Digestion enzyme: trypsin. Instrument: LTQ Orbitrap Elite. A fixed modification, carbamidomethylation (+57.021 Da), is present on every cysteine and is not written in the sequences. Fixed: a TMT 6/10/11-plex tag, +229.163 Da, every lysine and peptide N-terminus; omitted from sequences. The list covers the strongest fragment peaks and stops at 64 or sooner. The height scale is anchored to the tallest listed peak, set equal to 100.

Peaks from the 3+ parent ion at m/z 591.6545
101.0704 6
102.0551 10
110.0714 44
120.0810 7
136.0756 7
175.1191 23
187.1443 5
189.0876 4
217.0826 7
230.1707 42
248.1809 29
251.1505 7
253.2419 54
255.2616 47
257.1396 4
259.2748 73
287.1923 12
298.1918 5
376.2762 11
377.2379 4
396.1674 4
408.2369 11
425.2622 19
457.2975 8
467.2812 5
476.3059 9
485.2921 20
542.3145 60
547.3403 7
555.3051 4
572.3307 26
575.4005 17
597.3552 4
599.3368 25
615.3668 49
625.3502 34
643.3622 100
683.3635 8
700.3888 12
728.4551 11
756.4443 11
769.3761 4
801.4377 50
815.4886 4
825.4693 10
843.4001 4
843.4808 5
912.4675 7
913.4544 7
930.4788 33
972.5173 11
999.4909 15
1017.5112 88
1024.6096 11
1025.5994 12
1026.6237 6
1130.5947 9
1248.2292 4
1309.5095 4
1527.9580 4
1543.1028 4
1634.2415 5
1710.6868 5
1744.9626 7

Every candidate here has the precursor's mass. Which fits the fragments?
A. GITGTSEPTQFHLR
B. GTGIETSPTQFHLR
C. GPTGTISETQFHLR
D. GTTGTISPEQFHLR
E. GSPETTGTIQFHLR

Candidate C.

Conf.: 99%
Peak labels: imm. Q 101.0704; imm. E 102.0551; imm. H 110.0714; imm. F 120.0810; y1 175.1191; internal SE-CO 189.0876; internal SE 217.0826; whole tag 230.1707; internal HL 251.1505; b1 287.1923; y3-NH3 408.2369; y3 425.2622; a3 457.2975; b3-H2O 467.2812; b3 485.2921; b4 542.3145; y4-NH3 555.3051; y4 572.3307; a5 615.3668; b5-H2O 625.3502; b5 643.3622; y5-NH3 683.3635; y5 700.3888; a6 728.4551; b6 756.4443; y6 801.4377; a7 815.4886; b7-H2O 825.4693; b7 843.4808; y7-H2O 912.4675; y7-NH3 913.4544; y7 930.4788; b8 972.5173; y8 1017.5112; y9 1130.5947